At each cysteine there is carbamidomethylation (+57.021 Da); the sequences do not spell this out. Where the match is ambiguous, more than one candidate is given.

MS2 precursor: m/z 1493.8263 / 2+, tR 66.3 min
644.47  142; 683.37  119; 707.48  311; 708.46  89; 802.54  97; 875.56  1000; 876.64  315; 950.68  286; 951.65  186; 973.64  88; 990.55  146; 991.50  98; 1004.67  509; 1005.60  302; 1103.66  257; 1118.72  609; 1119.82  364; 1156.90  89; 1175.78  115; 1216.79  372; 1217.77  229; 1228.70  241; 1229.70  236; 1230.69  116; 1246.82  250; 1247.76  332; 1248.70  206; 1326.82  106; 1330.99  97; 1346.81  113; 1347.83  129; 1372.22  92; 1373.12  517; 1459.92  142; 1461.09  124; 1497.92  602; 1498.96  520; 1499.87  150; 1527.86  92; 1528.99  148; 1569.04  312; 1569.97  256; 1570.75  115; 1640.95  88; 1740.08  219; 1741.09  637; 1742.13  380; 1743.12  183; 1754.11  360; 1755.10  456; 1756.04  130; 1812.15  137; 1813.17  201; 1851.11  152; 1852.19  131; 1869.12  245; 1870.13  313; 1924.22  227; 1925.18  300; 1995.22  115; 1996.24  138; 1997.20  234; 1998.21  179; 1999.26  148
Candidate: TFSGLGVSAGIGQAPALLVEPAPGLPARDPK, 90%
Mods: none
Elemental formula: C135H220N36O40
Mass error: +3.1 ppm
Precursor neutral mass: 2985.638 Da
Marked peaks:
* 1741.09 = y17
* 1118.72 = y11
* 1004.67 = y10-NH3
* 1742.13 = y17 iso1
* 1119.82 = y11 iso1
* 1247.76 = y12
* 1870.13 = b20 iso1
* 1005.60 = y10-NH3 iso1
* 950.68 = y9
* 1246.82 = b14
* 1869.12 = b20
* 1228.70 = b14-H2O
* 1997.20 = y20
* 1740.08 = b19
* 1248.70 = y12 iso1
* 951.65 = y9 iso1
* 1998.21 = y20 iso1
* 1851.11 = b20-H2O
* 990.55 = b11
* 1459.92 = y14
* 644.47 = b7-H2O
* 1812.15 = y18
* 1852.19 = b20-H2O iso1
* 1461.09 = y14 iso1
* 683.37 = y6
* 1175.78 = b13
* 1346.81 = y13
* 991.50 = b11 iso1
* 802.54 = b9-H2O
* 1527.86 = b17
* 973.64 = b11-NH3
* 1640.95 = b18

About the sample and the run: Sample organism: Cutibacterium granulosum DSM 20700. Protease used: trypsin. Instrument = Orbitrap Fusion Lumos; fragmentation = CID. Fragments were measured at unit resolution, so match them within 0.5 m/z.